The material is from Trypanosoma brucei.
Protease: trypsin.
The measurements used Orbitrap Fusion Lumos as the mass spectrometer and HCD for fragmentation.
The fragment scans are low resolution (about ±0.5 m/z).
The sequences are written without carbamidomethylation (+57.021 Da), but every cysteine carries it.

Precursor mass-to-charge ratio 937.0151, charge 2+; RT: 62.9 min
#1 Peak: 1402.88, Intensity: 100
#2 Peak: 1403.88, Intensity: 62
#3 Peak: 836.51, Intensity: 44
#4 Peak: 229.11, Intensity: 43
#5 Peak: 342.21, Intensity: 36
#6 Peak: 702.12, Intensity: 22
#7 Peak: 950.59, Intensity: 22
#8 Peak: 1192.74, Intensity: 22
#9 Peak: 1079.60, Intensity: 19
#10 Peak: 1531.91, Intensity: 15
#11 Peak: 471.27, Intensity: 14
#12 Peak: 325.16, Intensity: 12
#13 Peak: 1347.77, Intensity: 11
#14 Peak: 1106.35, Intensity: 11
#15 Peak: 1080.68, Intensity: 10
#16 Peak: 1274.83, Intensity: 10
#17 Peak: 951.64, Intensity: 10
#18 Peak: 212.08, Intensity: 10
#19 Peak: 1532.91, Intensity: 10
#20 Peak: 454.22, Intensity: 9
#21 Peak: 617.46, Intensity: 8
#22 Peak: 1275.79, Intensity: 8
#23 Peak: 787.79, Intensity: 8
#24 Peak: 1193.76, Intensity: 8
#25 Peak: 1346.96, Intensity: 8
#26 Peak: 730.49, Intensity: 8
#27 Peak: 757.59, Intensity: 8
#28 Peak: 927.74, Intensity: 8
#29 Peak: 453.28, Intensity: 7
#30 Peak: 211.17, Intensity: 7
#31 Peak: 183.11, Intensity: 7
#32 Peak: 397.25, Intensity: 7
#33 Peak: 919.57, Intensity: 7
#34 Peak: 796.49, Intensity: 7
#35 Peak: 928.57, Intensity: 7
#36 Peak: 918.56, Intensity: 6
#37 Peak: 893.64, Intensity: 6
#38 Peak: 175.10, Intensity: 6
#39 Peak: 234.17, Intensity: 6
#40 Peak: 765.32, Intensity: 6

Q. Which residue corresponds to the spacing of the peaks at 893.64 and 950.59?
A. The two peaks differ by 56.95; this matches glycine (G), residue mass 57.02.

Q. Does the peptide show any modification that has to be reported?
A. No modifications to list.

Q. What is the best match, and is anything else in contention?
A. NNLEPILEGYISNLRK [0.99]

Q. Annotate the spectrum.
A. {"617.46": "y5", "730.49": "y6", "893.64": "y7", "950.59": "y8", "1079.60": "y9", "1192.74": "y10", "1402.88": "y12", "702.12": "y12++", "1531.91": "y13", "229.11": "b2", "342.21": "b3", "471.27": "b4", "757.59": "y13-H2O++", "211.17": "b2-H2O", "212.08": "b2-NH3", "325.16": "b3-NH3", "453.28": "b4-H2O", "454.22": "b4-NH3", "951.64": "y8 iso1", "1080.68": "y9 iso1", "1193.76": "y10 iso1", "1403.88": "y12 iso1", "1532.91": "y13 iso1"}

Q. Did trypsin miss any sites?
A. 1 missed, following R15.

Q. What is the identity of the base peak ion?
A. The m/z 1402.88 peak is y12, meaning the last 12 residues (PILEGYISNLRK), charge 1+.

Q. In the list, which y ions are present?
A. y5, y6, y7, y8, y9, y10, y12 and y13.

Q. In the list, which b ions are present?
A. b2, b3 and b4.